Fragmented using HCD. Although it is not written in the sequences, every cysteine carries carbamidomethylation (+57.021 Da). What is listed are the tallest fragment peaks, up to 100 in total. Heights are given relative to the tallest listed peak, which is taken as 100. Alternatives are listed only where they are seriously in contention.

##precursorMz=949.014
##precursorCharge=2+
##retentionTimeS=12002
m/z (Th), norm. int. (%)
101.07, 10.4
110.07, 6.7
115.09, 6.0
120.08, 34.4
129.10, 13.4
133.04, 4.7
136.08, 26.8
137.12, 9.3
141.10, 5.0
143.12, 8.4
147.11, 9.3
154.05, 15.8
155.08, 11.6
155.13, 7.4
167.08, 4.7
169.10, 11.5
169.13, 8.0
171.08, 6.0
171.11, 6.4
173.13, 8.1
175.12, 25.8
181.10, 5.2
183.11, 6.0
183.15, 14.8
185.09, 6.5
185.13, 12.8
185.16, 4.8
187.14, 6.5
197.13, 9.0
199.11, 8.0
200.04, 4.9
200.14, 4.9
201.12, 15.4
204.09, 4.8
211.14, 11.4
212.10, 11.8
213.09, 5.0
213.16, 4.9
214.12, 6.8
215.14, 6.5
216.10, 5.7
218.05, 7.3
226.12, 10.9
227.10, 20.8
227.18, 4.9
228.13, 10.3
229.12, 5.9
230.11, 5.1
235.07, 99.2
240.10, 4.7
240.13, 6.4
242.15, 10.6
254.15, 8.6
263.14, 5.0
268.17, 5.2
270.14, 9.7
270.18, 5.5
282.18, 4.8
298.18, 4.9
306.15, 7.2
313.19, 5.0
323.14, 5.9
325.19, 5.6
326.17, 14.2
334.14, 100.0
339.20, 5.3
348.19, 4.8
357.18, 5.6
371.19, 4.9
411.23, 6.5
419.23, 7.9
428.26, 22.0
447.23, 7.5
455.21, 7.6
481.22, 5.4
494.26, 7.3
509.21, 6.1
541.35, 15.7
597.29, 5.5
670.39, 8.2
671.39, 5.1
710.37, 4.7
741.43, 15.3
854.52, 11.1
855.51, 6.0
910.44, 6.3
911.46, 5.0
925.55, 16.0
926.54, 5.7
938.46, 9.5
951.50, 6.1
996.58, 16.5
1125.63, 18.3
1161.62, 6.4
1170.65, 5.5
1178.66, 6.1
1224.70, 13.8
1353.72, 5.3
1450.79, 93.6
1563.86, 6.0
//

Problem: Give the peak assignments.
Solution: 155.08 internal PG | 171.08 b2-CH4SO | 175.12 y1 | 183.15 internal LP-CO | 185.13 internal AL | 185.16 internal VL-CO | 199.11 internal PE-CO | 211.14 internal LP | 213.16 internal VL | 227.10 internal PE | 235.07 b2 | 254.15 internal PGV | 268.17 internal IPG | 270.14 b3-CH4SO | 306.15 a3 | 326.17 internal PEV | 334.14 b3 | 371.19 internal VEAA | 411.23 y4-NH3 | 419.23 a4 | 428.26 y4 | 447.23 b4 | 455.21 internal PEVE | 541.35 y5 | 597.29 internal PEVEAA | 670.39 y6 | 741.43 y7 | 854.52 y8 | 925.55 y9 | 996.58 y10 | 1125.63 y11 | 1224.70 y12 | 1353.72 y13 | 1450.79 y14 | 1563.86 y15

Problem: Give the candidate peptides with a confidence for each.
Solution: {"SM[+15.9949]VLPEVEAALAEIPGVR": "near certain, 99%"}

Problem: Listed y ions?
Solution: y1, y4, y5, y6, y7, y8, y9, y10, y11, y12, y13, y14 and y15.

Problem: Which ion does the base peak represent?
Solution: Ion b3 is the peak at m/z 334.14: the first 3 residues (SMV), charge 1+.

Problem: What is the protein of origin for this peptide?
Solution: Isochorismatase domain-containing protein 1 (ISOC1, Q96CN7), residues 186 to 203.